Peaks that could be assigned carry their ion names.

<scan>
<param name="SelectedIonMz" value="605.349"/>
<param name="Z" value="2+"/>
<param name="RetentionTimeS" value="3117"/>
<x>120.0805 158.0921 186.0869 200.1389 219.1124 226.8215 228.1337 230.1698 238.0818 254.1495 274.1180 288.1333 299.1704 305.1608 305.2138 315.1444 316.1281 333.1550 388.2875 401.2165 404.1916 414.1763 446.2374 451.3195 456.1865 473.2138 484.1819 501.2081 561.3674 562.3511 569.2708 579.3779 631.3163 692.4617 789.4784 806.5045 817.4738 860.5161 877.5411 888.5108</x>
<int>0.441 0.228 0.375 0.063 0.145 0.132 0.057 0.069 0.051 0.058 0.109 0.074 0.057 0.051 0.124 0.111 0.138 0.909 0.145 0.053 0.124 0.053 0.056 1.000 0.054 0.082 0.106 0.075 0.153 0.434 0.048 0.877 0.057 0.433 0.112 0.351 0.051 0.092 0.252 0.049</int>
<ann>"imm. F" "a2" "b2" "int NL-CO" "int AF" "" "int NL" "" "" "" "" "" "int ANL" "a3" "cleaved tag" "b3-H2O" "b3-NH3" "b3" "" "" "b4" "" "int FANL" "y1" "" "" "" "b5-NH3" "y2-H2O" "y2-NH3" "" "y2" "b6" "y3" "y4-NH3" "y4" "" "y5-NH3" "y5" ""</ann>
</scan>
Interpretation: NAFANLQK[TMTpro]
Conf.: 99%
Theoretical neutral mass: 1208.6838 Da
Explained intensity: 86%
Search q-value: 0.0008
Observed mass: 1208.683 Da
Residues whose order the peaks leave open: N1-A2

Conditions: Proteins were subjected to digestion with trypsin. The instrument was Orbitrap Fusion Lumos.